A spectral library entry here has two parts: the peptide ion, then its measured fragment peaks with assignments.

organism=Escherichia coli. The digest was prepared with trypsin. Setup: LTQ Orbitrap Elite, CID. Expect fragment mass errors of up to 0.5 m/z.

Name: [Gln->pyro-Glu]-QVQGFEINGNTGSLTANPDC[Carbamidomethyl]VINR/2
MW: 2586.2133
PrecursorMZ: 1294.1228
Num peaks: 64
515.33 8 a5
543.20 11 b5
643.30 16 y5-H2O
648.54 7
661.15 29 y5
666.10 14
672.31 22 b6
673.26 7 b6 iso1
711.40 7
726.41 9
743.08 9
765.48 15
766.48 8
785.46 15 b7
791.43 14
864.25 9
873.34 100 y7
874.23 40 y7 iso1
970.53 11
987.34 58 y8
988.30 23 y8 iso1
1021.42 10
1038.55 8
1050.42 21
1051.53 12
1054.23 8
1058.34 29 y9
1059.42 12 y9 iso1
1071.09 7
1076.89 7
1096.80 8
1125.76 7
1159.47 30 y10
1160.21 14
1171.54 13 b11
1173.60 9
1254.23 8
1261.97 9
1272.26 8
1276.39 29
1277.17 15
1315.36 12 b13
1401.87 9
1410.60 12 b14-H2O
1411.61 15 b14-NH3
1416.61 10 y13
1417.79 21
1530.59 9
1531.69 11
1582.49 8 b16-H2O
1583.41 14
1584.19 12
1669.42 16
1672.17 8
1688.69 14 y16
1689.78 8 y16 iso1
1696.65 12 b17-H2O
1697.61 17 b17-NH3
1713.98 11
1714.62 37 b17
1802.55 8 y17
1899.70 9
1916.01 8 y18
1926.78 8 b19
Confidence: high